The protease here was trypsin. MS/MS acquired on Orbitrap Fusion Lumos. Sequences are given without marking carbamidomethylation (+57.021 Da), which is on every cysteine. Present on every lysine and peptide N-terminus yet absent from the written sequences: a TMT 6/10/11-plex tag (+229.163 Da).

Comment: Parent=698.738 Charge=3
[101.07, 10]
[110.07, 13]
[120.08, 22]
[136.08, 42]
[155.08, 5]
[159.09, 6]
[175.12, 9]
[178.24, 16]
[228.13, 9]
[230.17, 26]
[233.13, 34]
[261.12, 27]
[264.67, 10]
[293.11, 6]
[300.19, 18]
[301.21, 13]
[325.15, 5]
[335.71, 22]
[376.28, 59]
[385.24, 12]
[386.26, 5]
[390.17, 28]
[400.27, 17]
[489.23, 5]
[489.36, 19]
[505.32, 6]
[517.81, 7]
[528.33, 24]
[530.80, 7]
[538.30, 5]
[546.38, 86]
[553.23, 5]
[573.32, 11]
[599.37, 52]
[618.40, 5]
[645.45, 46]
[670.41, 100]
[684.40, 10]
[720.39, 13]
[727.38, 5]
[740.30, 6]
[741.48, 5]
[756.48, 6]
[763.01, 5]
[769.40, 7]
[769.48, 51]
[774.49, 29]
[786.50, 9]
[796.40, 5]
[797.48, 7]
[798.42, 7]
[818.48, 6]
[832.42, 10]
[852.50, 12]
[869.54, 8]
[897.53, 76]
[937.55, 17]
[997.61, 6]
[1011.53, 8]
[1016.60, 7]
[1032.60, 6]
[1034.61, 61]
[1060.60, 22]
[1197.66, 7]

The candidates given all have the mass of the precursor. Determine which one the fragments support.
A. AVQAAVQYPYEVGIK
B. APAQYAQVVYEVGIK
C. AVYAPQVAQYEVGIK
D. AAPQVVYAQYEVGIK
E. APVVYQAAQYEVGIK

AVQAAVQYPYEVGIK, labeled A. Per candidate, the matched b and y ions number 17 for A, 7 for B, 8 for C, 7 for D and 7 for E.

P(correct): 99%
Ions assigned: imm Q at 101.07, imm Y at 136.08, internal-VQ at 228.13, whole tag at 230.17, internal-YP-28 at 233.13, internal-YP at 261.12, internal-YE at 293.11, b1 at 301.21, y1 at 376.28, internal-PYE at 390.17, b2 at 400.27, internal-PYEV at 489.23, y2 at 489.36, y7^2 at 517.81, b3 at 528.33, y3 at 546.38, internal-YPYE at 553.23, b4 at 599.37, y4 at 645.45, b5 at 670.41, a6 at 741.48, y5-18 at 756.48, b6 at 769.48, y5 at 774.49, a7 at 869.54, b7 at 897.53, y6 at 937.55, y7-18 at 1016.60, a8 at 1032.60, y7 at 1034.61, b8 at 1060.60, y8 at 1197.66